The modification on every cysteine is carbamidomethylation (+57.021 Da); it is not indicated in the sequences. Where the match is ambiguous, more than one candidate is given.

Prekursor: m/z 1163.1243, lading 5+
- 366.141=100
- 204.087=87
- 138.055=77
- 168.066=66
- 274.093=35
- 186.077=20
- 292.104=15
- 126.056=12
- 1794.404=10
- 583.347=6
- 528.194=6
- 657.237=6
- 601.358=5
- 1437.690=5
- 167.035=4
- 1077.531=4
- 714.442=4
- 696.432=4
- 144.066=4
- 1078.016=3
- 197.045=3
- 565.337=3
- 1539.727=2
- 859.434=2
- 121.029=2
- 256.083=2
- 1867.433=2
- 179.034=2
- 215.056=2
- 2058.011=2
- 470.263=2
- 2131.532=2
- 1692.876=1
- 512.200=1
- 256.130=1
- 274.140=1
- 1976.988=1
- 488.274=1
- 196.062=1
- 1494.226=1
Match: not identified
Precursor neutral mass: 5810.585 Da

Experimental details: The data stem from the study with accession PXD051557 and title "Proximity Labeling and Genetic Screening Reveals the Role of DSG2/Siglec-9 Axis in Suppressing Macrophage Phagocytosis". Sample origin: Homo sapiens. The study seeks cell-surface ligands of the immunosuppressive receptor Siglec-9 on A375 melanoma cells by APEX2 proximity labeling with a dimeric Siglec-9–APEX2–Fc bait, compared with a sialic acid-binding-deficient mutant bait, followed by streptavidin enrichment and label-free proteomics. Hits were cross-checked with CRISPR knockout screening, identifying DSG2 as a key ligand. Conditions of this sample: strain: A375 melanoma cell line; material: cells; extract: streptavidin enrichment of biotinylated proteins. Proteins were cut into peptides with trypsin. Spectra from Q Exactive, fragmentation method HCD.